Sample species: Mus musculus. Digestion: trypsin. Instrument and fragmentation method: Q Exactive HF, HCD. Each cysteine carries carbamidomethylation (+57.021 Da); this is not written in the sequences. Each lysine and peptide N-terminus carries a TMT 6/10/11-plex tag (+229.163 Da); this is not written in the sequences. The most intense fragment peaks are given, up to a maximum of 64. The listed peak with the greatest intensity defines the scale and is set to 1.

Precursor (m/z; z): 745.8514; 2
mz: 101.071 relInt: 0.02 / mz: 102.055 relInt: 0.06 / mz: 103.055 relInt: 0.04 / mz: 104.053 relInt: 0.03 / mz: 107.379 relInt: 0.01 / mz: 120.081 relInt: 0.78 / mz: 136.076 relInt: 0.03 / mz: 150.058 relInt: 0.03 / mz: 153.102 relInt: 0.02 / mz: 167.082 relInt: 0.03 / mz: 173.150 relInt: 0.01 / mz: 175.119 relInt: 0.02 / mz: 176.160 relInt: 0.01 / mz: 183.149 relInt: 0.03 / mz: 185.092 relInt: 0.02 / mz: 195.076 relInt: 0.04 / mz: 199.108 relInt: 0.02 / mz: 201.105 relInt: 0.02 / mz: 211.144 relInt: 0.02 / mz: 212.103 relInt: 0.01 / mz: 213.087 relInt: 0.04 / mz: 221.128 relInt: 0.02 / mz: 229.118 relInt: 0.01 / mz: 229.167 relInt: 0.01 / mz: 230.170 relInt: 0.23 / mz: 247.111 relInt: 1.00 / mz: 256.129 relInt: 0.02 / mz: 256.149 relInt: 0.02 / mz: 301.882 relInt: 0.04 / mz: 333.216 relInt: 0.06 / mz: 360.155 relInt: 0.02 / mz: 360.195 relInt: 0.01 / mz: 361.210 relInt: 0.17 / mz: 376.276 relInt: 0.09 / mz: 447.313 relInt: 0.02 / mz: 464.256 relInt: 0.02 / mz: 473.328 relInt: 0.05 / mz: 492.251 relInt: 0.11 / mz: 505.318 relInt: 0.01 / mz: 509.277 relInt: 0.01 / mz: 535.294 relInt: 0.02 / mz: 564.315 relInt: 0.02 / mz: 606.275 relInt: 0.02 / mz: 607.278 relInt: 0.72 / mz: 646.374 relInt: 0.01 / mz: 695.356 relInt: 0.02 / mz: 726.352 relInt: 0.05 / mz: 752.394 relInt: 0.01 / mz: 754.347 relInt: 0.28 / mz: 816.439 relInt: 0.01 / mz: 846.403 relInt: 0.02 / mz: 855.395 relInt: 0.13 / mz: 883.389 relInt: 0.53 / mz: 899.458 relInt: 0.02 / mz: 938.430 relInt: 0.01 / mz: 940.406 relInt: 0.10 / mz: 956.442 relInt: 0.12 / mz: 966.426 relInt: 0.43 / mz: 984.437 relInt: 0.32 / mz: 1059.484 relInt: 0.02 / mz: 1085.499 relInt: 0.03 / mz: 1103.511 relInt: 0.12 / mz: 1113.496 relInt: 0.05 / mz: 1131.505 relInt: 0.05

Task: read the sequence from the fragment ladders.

The precursor's neutral mass is 1489.688 Da, given m/z 745.8514 and charge 2+.

Reading the y ions from the C-terminus, with water plus a proton (19.018) as the start:
y1 150.058: +131.040 = M
y2 247.111: +97.053 = P
y3 360.195: +113.084 = L/I
Subtract the last y ion from the whole peptide (MH+): 1130.50 = an unresolved gap

b ions, from the N-terminus, starting at a proton (1.007):
b1 361.210: +360.203 = M with the terminal +229.16
b2 492.251: +131.041 = M
b3 607.278: +115.027 = D
b4 754.347: +147.069 = F
b5 883.389: +129.042 = E
b6 984.437: +101.048 = T
b7 1131.505: +147.068 = F
Subtract the last b ion from the whole peptide (MH+, less water): 341.18 = an unresolved gap

The peptide MMDFETFLPM is the match, with a theoretical mass of 1489.686 Da. The steps do not tell L from I, so the letters chosen there are not shown by the ladders.

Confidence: high, 99%
Ions assigned: 150.058 (y1); 247.111 (y2); 360.195 (y3); 361.210 (b1); 492.251 (b2); 607.278 (b3); 754.347 (b4); 883.389 (b5); 984.437 (b6); 1131.505 (b7); 966.426 (b6-H2O); 1113.496 (b7-H2O); 333.216 (a1); 464.256 (a2); 726.352 (a4); 855.395 (a5); 956.442 (a6); 1103.511 (a7); 183.149 (LP-CO internal); 211.144 (LP internal); 102.055 (imm(E)); 104.053 (imm(M)); 120.081 (imm(F)); 230.170 (intact tag)